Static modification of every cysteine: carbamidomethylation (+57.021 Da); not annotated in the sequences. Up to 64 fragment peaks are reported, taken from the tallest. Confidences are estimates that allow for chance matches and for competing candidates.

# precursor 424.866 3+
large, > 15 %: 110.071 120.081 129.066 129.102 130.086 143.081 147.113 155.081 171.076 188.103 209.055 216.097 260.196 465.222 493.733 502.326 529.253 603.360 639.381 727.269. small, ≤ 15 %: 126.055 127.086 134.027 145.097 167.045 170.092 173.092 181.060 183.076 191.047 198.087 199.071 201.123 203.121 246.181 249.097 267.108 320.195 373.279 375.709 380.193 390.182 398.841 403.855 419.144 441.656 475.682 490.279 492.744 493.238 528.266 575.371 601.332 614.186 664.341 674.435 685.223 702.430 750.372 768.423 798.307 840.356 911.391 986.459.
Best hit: N(+0.98)TAGCEHELLK
Probability correct: 75%
Lower-ranked matches: NTAGCEHELLK with an M+1 precursor 25%
Either deamidation, or the instrument picked a heavier isotope.
Organism: Homo sapiens
Precursor neutral mass: 1271.576 Da
Annotated peaks under the best match: 110.071 -> imm H, 129.102 -> y1-H2O, 130.086 -> y1-NH3, 147.113 -> y1, 199.071 -> b2-H2O, 260.196 -> y2, 320.195 -> y5 2+, 373.279 -> y3, 375.709 -> y6-H2O 2+, 380.193 -> internal-HEL, 441.656 -> b8-H2O 2+, 493.238 -> y8 2+, 502.326 -> y4, 639.381 -> y5, 768.423 -> y6

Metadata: The specimen is from Homo sapiens. Digestion enzyme: trypsin. Dissociation method: HCD.